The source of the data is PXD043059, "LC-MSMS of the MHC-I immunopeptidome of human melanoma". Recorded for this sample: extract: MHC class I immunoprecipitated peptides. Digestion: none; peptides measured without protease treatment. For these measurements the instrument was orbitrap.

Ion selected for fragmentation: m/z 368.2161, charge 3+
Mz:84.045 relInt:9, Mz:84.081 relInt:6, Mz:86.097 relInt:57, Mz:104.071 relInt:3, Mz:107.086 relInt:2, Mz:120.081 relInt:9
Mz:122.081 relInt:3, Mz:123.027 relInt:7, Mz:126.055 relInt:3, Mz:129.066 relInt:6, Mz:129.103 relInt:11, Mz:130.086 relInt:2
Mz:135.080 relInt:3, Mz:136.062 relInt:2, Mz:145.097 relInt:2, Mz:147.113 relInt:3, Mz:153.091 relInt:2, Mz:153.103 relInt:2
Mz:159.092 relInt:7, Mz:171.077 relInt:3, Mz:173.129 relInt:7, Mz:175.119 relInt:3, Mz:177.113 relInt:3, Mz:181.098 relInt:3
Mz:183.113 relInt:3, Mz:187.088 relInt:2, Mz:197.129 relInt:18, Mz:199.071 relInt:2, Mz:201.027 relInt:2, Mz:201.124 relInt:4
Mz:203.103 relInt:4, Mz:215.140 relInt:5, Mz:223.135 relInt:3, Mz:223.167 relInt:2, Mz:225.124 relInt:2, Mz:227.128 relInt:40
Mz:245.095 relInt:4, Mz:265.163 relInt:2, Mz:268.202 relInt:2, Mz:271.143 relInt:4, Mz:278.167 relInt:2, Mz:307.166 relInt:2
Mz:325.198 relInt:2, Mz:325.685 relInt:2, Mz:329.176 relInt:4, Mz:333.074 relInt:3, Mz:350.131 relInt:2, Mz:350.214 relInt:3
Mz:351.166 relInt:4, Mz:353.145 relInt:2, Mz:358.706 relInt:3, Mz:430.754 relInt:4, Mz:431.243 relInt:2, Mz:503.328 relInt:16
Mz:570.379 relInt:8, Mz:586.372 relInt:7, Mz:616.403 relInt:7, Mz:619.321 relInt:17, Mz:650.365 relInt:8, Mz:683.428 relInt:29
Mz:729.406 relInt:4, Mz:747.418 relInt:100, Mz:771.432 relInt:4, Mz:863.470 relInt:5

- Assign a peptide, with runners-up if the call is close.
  {"EIIPM[Oxidation]SIRK": "very high"}

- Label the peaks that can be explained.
  * 84.045 = immonium E-H2O
* 84.081 = immonium K-NH3
* 86.097 = immonium L/I
* 129.103 = y1-H2O
* 130.086 = y1-NH3
* 147.113 = y1
* 173.129 = int. SI-CO
* 183.113 = int. SI-H2O
* 201.124 = int. SI
* 215.140 = a2
* 225.124 = b2-H2O
* 245.095 = int. PM[Oxidation]
* 325.198 = y8(3+)
* 325.685 = y5(2+)
* 430.754 = y7(2+)
* 503.328 = y4
* 650.365 = y5
* 729.406 = y6-H2O
* 747.418 = y6